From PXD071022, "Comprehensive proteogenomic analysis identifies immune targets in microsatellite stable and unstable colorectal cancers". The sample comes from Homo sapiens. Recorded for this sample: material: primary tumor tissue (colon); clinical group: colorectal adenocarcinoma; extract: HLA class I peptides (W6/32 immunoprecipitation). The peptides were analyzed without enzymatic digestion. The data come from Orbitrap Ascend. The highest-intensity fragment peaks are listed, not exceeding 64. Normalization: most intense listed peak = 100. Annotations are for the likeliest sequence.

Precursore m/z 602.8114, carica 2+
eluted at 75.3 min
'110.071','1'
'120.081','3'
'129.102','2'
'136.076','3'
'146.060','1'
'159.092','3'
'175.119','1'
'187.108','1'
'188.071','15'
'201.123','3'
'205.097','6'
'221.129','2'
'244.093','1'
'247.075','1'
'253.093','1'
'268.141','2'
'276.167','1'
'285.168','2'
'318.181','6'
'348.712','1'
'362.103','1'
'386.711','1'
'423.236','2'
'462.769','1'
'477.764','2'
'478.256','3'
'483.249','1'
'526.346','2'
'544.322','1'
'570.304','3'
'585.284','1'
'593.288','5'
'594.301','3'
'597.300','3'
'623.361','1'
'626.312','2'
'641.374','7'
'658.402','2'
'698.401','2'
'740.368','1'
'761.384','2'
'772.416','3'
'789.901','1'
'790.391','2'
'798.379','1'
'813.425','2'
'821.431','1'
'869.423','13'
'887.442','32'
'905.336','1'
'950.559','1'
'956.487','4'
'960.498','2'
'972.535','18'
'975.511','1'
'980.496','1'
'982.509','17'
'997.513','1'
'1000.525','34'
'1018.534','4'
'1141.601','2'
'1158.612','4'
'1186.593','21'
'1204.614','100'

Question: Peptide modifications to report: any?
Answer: No modification to report.

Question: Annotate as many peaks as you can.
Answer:
y1 205.097
y2 318.181
b2 285.168
b4 526.346
b5 641.374
b6 772.416
b6²⁺ 386.711
b7 887.442
b8 1000.525
b2-NH3 268.141
b5-H2O 623.361
b7-H2O 869.423
b8-H2O 982.509
a8 972.535
precursor-NH3²⁺ 594.301
precursor 1204.614
DMD internal 362.103
immonium W 159.092

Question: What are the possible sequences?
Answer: QRIKDMDLW
Estimated confidence: 99%
Further peaks fit a co-eluting peptide: ENFDKFFTR (2+, m/z 602.29): y1 175.119, b2 244.093, y2 276.167, y3 423.236, y4 570.304, y5 698.401, y6 813.425, y7 960.498